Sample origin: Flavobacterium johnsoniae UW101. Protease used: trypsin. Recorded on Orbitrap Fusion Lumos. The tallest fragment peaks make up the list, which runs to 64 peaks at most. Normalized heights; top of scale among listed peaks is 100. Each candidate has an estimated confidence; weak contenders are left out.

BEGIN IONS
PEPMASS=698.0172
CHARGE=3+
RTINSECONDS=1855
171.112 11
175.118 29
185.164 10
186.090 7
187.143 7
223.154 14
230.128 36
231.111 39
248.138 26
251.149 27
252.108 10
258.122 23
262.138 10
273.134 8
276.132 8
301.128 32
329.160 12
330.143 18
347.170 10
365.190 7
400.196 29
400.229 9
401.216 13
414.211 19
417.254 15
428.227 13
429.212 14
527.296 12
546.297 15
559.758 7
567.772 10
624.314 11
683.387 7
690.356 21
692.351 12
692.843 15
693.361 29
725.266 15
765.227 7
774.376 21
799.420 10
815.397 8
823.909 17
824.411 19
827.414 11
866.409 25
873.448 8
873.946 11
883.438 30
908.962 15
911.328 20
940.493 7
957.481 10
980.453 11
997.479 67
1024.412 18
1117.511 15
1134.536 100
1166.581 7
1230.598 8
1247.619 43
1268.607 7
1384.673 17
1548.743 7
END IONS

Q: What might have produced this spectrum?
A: QFAVVYHLHNW(kyn)FENKR, 0.90

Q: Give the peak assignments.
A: y1 (175.118); y3 (417.254); y4 (546.297); y5 (693.361); y6 (883.438); y7 (997.479); y8 (1134.536); y8 2+ (567.772); y9 (1247.619); y9 2+ (624.314); y10 (1384.673); y10 2+ (692.843); y11 2+ (774.376); y12 2+ (823.909); y13 2+ (873.448); y14 2+ (908.962); b2 (276.132); b3 (347.170); y3-NH3 (400.229); y6-NH3 (866.409); y7-NH3 (980.453); y8-NH3 (1117.511); y9-NH3 (1230.598); y12-NH3 2+ (815.397); b2-H2O (258.122); b3-H2O (329.160); b3-NH3 (330.143); b4-H2O (428.227); b4-NH3 (429.212); b5-H2O (527.296); b6-H2O (690.356); b7-H2O (827.414); b7-H2O 2+ (414.211); b8-H2O (940.493); a2 (248.138); int(AV) (171.112); int(HL-CO) (223.154); int(HL) (251.149); int(HN) (252.108); int(YH-CO) (273.134); int(YH) (301.128); int(LHN) (365.190); int(VYH) (400.196); y12 2+ M+1 (824.411); y13 2+ M+1 (873.946)

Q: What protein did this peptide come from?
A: NADH-quinone oxidoreductase subunit C (nuoC, A5FKI8), residues 73 to 88.

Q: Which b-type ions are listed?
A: b2 and b3.

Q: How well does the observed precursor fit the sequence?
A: The deviation from the calculated m/z of 698.0219 is -6.7 ppm.

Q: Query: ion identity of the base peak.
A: For m/z 1134.536, the assignment is y8: the last 8 residues (HNWFENKR), charge 1+.